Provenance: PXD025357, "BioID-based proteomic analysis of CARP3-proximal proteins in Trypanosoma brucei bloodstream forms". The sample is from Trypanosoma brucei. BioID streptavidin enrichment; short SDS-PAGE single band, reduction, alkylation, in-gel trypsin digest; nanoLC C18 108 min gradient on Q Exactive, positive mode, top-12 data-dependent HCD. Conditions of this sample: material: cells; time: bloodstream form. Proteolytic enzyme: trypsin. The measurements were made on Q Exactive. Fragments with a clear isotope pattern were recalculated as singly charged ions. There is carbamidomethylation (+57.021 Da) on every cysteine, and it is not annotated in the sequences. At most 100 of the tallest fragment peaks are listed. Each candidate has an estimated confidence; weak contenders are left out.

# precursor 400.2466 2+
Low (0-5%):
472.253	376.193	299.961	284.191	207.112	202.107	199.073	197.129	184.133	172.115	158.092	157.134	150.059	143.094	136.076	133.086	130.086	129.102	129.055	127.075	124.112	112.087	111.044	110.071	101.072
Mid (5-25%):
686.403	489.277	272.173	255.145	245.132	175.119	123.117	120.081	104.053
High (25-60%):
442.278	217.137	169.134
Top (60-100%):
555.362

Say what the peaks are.
175.119 → y1+
272.173 → y2+
442.278 → y4+
555.362 → y5+
686.403 → y6+
245.132 → b2+
158.092 → y1-NH3+
255.145 → y2-NH3+
217.137 → a2+
104.053 → imm M
112.087 → imm R-NH3

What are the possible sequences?
1) LMLGLPR (prob. 0.99)

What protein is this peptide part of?
IFT80/172/WDR35 TPR domain-containing protein (Tb10.70.6920, Q38CC3), residues 1565 to 1571 (not unique: other genes encoding it, 1).

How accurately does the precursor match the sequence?
The error is +0.1 ppm relative to the theoretical m/z of 400.2466.

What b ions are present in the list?
b2.